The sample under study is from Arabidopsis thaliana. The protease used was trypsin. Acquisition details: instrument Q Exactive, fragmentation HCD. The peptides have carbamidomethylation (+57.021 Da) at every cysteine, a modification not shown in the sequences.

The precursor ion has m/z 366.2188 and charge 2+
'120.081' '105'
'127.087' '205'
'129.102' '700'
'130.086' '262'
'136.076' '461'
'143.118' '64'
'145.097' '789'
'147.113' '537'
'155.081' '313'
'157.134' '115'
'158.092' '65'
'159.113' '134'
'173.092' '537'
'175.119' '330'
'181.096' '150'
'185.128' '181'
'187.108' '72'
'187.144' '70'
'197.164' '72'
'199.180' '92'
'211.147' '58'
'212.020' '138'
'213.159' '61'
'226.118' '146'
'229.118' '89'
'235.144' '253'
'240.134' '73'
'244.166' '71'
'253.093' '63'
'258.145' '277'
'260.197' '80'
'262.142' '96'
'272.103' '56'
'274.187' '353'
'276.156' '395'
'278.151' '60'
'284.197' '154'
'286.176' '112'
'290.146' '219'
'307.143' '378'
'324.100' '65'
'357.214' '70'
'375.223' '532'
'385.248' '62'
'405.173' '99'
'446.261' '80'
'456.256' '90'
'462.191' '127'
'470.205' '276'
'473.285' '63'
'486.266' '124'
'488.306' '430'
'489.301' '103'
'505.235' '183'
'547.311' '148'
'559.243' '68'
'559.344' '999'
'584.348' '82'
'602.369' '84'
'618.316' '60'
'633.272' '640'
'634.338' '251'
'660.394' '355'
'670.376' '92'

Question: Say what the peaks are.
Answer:
147.113  y1
276.156  y2
375.223  y3
488.306  y4
559.344  y5
660.394  y6
173.092  b2
357.214  b4
129.102  y1-H2O
130.086  y1-NH3
258.145  y2-H2O
155.081  b2-H2O
226.118  b3-H2O
145.097  a2
157.134  int AL-CO
185.128  int AL
213.159  int LV
229.118  int VE
284.197  int ALV
286.176  int TAL

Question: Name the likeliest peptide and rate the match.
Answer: ATALVEK
Match confidence: 99%

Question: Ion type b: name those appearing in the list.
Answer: b2 and b4.

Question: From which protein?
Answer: Zeaxanthin epoxidase, chloroplastic (ZEP, Q9FGC7), residues 61 to 67; the same sequence is also encoded elsewhere (other genes: 3).

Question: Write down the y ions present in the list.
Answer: y1, y2, y3, y4, y5 and y6.